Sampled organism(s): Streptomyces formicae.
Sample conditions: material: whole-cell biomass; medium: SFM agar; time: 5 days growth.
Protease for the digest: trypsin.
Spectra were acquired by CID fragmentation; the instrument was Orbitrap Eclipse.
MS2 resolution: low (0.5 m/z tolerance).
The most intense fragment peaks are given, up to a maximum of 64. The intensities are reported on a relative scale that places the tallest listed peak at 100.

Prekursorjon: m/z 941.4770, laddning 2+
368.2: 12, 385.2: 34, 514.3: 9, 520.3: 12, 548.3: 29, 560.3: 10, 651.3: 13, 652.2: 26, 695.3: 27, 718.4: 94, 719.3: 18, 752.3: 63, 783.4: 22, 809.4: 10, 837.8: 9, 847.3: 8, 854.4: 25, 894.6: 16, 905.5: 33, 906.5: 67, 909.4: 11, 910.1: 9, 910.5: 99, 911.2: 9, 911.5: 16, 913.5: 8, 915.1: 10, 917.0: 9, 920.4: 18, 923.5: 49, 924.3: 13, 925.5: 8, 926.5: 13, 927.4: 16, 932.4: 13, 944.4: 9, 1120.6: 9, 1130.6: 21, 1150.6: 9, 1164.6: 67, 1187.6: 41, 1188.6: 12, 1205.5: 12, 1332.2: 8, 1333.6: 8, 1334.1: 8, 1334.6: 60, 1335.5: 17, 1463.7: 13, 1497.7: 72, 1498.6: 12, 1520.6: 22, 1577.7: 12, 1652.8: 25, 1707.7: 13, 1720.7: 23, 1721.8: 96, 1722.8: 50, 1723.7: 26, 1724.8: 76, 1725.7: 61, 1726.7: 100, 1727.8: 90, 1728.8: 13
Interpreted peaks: {"y3+ +PLR": 385.2, "y4+ +E": 514.3, "y6+ +GF": 718.4, "y7+ +E": 847.3, "y8+ +P": 944.4, "y9+ +W": 1130.6, "y10+ +G": 1187.6, "y11+ +F": 1334.6, "y12+ +E": 1463.7, "y13+ +G": 1520.6, "b3+ +(tmtpro)-GGE": 548.3, "b4+ +F": 695.3, "b5+ +G": 752.3, "b8+ +WPE": 1164.6, "b11+ +GFE": 1497.7, "b13+ +PL": 1707.7, "y3-NH3+": 368.2, "y8-H2O+": 926.5, "y8-NH3+": 927.4, "b6-H2O+": 920.4, "a3+": 520.3, "a6+": 910.5, "parent-H2O++": 932.4, "y6+ 13C": 719.3, "y10+ 13C": 1188.6, "y11+ 13C": 1335.5, "b11+ 13C": 1498.6}
Putative peptide: (tmtpro)-GGEFGWPEGFEPLR
Posterior probability: 0.99
PTMs: a TMTpro tag on the N-terminus
Monoisotopic mass: 1880.9382 Da
Bond coverage: 11 of 13
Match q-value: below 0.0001
Protein's organism: Streptomyces formicae
Neutral mass: 1880.939 Da